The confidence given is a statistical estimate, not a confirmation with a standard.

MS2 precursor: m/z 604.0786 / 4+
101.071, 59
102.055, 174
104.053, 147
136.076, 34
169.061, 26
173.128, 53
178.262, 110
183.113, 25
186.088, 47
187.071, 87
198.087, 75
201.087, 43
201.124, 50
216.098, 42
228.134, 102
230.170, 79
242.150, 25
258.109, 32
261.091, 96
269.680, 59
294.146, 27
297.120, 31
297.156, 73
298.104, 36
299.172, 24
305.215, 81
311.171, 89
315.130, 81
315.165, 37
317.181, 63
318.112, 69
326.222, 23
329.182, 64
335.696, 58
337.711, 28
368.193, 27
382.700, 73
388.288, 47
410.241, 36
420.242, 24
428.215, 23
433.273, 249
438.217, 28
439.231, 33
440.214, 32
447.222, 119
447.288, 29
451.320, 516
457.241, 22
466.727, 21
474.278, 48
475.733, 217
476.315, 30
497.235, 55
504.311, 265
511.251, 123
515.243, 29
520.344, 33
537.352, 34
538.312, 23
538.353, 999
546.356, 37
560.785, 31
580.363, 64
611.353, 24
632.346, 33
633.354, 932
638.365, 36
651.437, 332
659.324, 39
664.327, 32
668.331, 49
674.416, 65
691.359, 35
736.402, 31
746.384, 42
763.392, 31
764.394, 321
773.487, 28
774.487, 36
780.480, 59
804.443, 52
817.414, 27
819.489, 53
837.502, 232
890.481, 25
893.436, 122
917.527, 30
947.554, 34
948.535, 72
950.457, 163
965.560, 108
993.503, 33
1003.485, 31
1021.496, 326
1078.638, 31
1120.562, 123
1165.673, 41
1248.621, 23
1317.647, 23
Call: (tmtpro)-QAEMEGAVQSIQGELSK(tmtpro), 99%
Modifications: a TMTpro tag on the N-terminus and a TMTpro tag on K17; Chemical formula: C90[13C]14H175N23[15N]4O35S; Monoisotopic mass: 2412.2816 Da; Intensity explained: 78%; Backbone bonds with an ion: 16 of 16; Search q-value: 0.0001; Protein: Caveolae-associated protein 1 (Cavin1, O54724); Organism: Mus musculus; Neutral mass: 2412.285 Da
Fragment ions:
y1	451.320
y2	538.353
y2++	269.680
y3	651.437
y3++	326.222
y4	780.480
y5	837.502
y6	965.560
y7	1078.638
y8	1165.673
b1	433.273
b2	504.311
b3	633.354
b4	764.394
b5	893.436
b6	950.457
b7	1021.496
b8	1120.562
b9	1248.621
y2-H2O	520.344
y5-H2O	819.489
y6-H2O	947.554
y6-NH3	948.535
y6-H2O++	474.278
y9-H2O++	638.365
b4-H2O	746.384
b7-H2O	1003.485
b10-H2O	1317.647
a2	476.315
a4	736.402
a7	993.503
internal-EG-H2O	169.061
internal-SI-CO	173.128
internal-SI-H2O	183.113
internal-QG	186.088
internal-EG	187.071
internal-QS-H2O	198.087
internal-AE	201.087
internal-SI	201.124
internal-QS	216.098
internal-VQ	228.134
internal-IQ	242.150
internal-EGA	258.109
internal-EM	261.091
internal-QGE-H2O	297.120
internal-VQS-H2O	297.156
internal-AVQ	299.172
internal-QSI-H2O	311.171
internal-QGE	315.130
internal-VQS	315.165
internal-MEG	318.112
internal-QSI	329.182
internal-IQGE	428.215
internal-QSIQ	457.241
Q immonium	101.071
E immonium	102.055
M immonium	104.053
whole tag	305.215

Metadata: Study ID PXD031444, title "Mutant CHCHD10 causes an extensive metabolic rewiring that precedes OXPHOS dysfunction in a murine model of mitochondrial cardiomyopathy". Species sampled: Mus musculus. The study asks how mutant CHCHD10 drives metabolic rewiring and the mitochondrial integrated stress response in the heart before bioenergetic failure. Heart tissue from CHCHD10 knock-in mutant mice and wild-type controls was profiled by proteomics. The peptides come from proteins digested with trypsin. Fragmentation by HCD; spectra measured on Orbitrap Fusion Lumos.